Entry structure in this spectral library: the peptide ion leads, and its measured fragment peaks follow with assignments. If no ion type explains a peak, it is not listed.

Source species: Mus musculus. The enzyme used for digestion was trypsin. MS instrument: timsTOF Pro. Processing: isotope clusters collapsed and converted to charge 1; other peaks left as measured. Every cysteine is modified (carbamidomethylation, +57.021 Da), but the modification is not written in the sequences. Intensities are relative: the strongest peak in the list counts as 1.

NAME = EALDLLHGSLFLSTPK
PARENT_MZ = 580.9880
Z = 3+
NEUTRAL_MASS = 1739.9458
314.172 <0.05> b3
395.205 <0.10> int LHGS
432.243 <0.59> y4
542.280 <0.11> b5
545.325 <0.12> y5
600.344 <0.10> y11^2
655.351 <0.14> b12^2
656.894 <0.16> y12^2
692.395 <0.46> y6
705.886 <0.13> y13-NH3^2
770.955 <0.12> y14^2
874.493 <0.06> y8-H2O
918.486 <0.17> b9-H2O
949.539 <0.17> y9
950.543 <0.18> y9 M+1
1068.600 <0.05> y10-H2O
1086.593 <1.00> y10
1427.789 <0.76> y13
//
How sure: confident

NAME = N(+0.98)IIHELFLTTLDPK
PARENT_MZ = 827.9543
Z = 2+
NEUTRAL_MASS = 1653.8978
229.115 <0.06> b2
267.108 <0.06> int HE
385.230 <0.06> y7-H2O^2
451.267 <0.13> a4
455.258 <0.06> y4-NH3
472.273 <0.07> y4
479.262 <0.66> b4
527.259 <0.07> int HELF
580.305 <0.18> y10-NH3^2
583.311 <0.06> b10-H2O^2
590.290 <0.06> b5-H2O
608.302 <1.00> b5
640.341 <0.12> b11-NH3^2
674.372 <0.29> y6
693.396 <0.07> a6
713.905 <0.10> y12^2
721.388 <0.50> b6
787.446 <0.14> y7
819.436 <0.08> p-NH3^2
868.447 <0.17> b7
934.521 <0.20> y8
953.550 <0.05> a8
981.535 <0.15> b8
1047.617 <0.17> y9
1165.620 <0.11> b10-H2O
1176.655 <0.08> y10
1268.723 <0.07> a11
1296.711 <0.05> b11
1313.709 <0.56> y11
1411.745 <0.08> b12
1654.897 <0.93> p
//
How sure: probable

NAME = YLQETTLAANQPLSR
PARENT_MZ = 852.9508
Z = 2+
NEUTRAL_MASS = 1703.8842
240.098 <0.01> int QE-H2O
249.157 <0.05> a2
258.109 <0.01> int QE
371.190 <0.03> int LQE
377.211 <0.04> a3
405.209 <0.12> b3
472.237 <0.03> int LQET
472.284 <0.31> y4
534.253 <0.12> b4
535.801 <0.02> y10^2
600.344 <0.10> y5
607.307 <0.03> a5
617.284 <0.07> b5-H2O
635.306 <0.04> b5
714.385 <0.31> y6
714.875 <0.05> y13^2
718.340 <0.05> b6-H2O
768.397 <0.02> y7-NH3
785.425 <0.55> y7
831.417 <0.03> b7-H2O
849.430 <0.02> b7
856.464 <1.00> y8
902.464 <0.02> b8-H2O
920.478 <0.05> b8
969.546 <0.11> y9
1053.565 <0.01> y10-NH3
1070.590 <0.38> y10
1153.628 <0.02> y11-H2O
1171.638 <0.20> y11
1282.693 <0.01> y12-H2O
1300.692 <0.15> y12
1410.724 <0.16> y13-H2O
1428.745 <0.07> y13
//
How sure: confident

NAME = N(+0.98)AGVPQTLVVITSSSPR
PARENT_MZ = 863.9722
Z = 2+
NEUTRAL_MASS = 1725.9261
226.116 <0.03> int PQ
244.093 <0.02> b3
315.164 <0.08> a4
327.163 <0.03> int PQT
343.158 <0.08> b4
359.202 <0.03> y3
440.247 <0.02> int PQTL
521.308 <0.01> y10-NH3^2
533.262 <0.08> y5
634.313 <0.11> y6
651.303 <0.01> b7-H2O
747.396 <0.12> y7
782.405 <0.03> b8
846.471 <0.17> y8
945.534 <0.14> y9
1058.618 <0.08> y10
1075.603 <0.02> b11-H2O
1159.686 <0.02> y11
1366.757 <0.06> y13-H2O
1384.776 <1.00> y13
//
How sure: confident